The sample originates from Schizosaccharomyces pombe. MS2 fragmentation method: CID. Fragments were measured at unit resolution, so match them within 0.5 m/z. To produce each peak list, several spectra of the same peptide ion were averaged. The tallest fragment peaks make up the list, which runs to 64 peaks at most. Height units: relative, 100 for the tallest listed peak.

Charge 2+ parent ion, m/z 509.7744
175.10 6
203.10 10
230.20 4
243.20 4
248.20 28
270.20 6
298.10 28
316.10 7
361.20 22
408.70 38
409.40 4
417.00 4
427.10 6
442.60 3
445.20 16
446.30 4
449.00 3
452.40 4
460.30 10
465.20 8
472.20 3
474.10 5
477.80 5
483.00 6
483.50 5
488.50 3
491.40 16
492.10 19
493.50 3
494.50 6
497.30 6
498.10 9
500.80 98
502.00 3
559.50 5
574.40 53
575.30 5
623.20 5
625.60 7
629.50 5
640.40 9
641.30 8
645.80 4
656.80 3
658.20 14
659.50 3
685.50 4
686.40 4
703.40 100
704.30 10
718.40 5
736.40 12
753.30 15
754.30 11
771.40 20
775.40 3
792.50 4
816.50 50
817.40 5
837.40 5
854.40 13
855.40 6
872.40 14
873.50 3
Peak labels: 175.10 (a(2)) | 203.10 (b(2)) | 230.20 (y(2)-H2O) | 248.20 (y(2)) | 298.10 (b(3)-H2O) | 316.10 (b(3)) | 361.20 (y(3)) | 408.70 (y(7)²⁺) | 427.10 (b(4)-H2O) | 445.20 (b(4)) | 446.30 (b(4) isotope) | 460.30 (y(4)) | 500.80 (precursor-H2O²⁺) | 574.40 (y(5)) | 575.30 (y(5) isotope) | 640.40 (b(6)-H2O) | 658.20 (b(6)) | 686.40 (y(6)-NH3) | 703.40 (y(6)) | 704.30 (y(6) isotope) | 753.30 (b(7)-H2O) | 771.40 (b(7)) | 816.50 (y(7)) | 817.40 (y(7) isotope) | 854.40 (b(8)-H2O) | 872.40 (b(8)) | 873.50 (b(8) isotope)
Top candidate: DSLENVITK
Match confidence: 99%
Other contenders: none
Formula: C43H75N11O17; Monoisotopic mass: 1017.5342 Da; Bond coverage: 7 of 8; Protein: GTP-binding protein rho3 (rho3, O13928); Position in protein: 98-106; Residues the ladder does not order: D1-S2